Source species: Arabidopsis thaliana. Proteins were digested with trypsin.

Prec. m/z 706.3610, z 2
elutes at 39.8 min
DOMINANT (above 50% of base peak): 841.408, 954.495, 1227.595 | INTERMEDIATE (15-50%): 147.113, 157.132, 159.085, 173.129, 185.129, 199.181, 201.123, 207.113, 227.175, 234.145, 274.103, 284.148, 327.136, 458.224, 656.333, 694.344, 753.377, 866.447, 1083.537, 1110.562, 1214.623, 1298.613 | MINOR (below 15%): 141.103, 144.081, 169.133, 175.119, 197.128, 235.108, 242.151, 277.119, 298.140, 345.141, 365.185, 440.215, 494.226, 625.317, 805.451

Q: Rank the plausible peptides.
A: IAGSEIFSLEMSK
Certainty: very strong

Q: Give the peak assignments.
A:
* 147.113 = y(1)+
* 234.145 = y(2)+
* 365.185 = y(3)+
* 494.226 = y(4)+
* 694.344 = y(6)+
* 841.408 = y(7)+
* 954.495 = y(8)+
* 1083.537 = y(9)+
* 1227.595 = y(11)+
* 185.129 = b(2)+
* 242.151 = b(3)+
* 458.224 = b(5)+
* 440.215 = b(5)-H2O+
* 157.132 = a(2)+
* 173.129 = int. SL-CO
* 201.123 = int. SL
* 207.113 = int. FS-CO
* 235.108 = int. FS
* 274.103 = int. GSE
* 345.141 = int. AGSE

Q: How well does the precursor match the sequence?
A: By calculation the m/z is 706.3605, which means an error of +0.7 ppm.

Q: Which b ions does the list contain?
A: b2, b3 and b5.

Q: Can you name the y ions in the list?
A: y1, y2, y3, y4, y6, y7, y8, y9 and y11.

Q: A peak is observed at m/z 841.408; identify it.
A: m/z 841.408 is identified as y(7)+, representing the last 7 residues (FSLEMSK), charge 1+.